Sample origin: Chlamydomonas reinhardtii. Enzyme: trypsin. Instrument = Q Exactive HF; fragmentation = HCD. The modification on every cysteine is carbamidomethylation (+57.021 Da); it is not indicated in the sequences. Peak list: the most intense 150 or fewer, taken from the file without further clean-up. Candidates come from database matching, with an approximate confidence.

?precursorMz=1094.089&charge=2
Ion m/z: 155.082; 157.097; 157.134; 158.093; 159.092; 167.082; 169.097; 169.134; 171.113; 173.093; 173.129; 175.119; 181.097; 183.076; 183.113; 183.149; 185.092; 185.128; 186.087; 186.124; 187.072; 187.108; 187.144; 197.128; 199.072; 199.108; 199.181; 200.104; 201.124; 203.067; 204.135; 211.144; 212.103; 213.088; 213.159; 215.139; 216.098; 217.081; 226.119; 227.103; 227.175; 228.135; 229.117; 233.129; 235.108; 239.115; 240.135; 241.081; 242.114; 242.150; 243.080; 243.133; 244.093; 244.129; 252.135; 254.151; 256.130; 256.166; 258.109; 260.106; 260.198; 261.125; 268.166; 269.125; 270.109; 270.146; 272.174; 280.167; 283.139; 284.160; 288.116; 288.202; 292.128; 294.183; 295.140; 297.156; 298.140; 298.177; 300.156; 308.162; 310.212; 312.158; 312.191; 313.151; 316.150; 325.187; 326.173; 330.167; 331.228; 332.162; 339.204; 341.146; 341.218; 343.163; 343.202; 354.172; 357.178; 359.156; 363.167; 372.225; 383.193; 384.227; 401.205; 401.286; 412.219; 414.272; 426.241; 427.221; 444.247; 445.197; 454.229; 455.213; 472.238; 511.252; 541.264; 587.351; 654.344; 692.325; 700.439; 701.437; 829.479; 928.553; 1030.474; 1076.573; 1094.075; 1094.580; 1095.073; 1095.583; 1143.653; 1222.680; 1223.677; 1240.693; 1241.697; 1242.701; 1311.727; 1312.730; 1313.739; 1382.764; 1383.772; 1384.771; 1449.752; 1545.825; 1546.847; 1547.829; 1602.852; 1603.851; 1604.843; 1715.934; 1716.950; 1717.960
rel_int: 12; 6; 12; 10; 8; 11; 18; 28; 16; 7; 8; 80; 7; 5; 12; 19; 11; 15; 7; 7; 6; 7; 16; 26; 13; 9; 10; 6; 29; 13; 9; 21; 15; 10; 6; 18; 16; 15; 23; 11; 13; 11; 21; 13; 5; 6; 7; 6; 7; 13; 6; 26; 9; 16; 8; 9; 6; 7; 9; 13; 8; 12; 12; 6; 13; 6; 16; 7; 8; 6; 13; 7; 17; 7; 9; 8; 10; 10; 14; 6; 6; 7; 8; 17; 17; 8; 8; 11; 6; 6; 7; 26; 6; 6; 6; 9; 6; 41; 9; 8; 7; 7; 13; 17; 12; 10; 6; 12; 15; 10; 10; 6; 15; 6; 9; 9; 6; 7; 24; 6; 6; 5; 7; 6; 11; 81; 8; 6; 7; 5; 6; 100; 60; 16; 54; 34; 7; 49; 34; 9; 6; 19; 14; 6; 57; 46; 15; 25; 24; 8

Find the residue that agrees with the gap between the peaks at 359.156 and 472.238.
Gap 113.082: leucine or isoleucine (L/I), residue mass 113.084.

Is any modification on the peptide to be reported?
Nope.

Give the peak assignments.
175.119 [y1 +R]; 288.202 [y2 +L]; 401.286 [y3 +L]; 587.351 [y5 +GE]; 700.439 [y6 +L]; 829.479 [y7 +E]; 928.553 [y8 +V]; 1240.693 [y11 +PSQ]; 1311.727 [y12 +A]; 1382.764 [y13 +A]; 1545.825 [y14 +Y]; 1602.852 [y15 +G]; 1715.934 [y16 +L]; 244.129 [b3 +AAT]; 359.156 [b4 +D]; 472.238 [b5 +I]; 158.093 [y1-NH3]; 1222.680 [y11-H2O]; 1223.677 [y11-NH3]; 226.119 [b3-H2O]; 341.146 [b4-H2O]; 454.229 [b5-H2O]; 444.247 [a5]; 240.135 [int AAP]; 256.130 [int APS]; 292.128 [int GYA]; 295.140 [int PSQ-H2O]; 300.156 [int ELG]; 312.158 [int TDI-H2O]; 313.151 [int PSQ]; 330.167 [int TDI]; 357.178 [int QVE]; 363.167 [int GYAA]; 401.205 [int ATDI]; 412.219 [int PSQV]; 541.264 [int PSQVE]; 654.344 [int PSQVEL]; 701.437 [y6 isotope]; 1241.697 [y11 isotope]; 1242.701 [y11 2nd isotope]; 1312.730 [y12 isotope]; 1313.739 [y12 2nd isotope]; 1383.772 [y13 isotope]; 1384.771 [y13 2nd isotope]; 1603.851 [y15 isotope]; 1604.843 [y15 2nd isotope]; 1716.950 [y16 isotope]; 1717.960 [y16 2nd isotope]

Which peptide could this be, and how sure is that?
{"AATDILGYAAPSQVELGELLR": "99%"}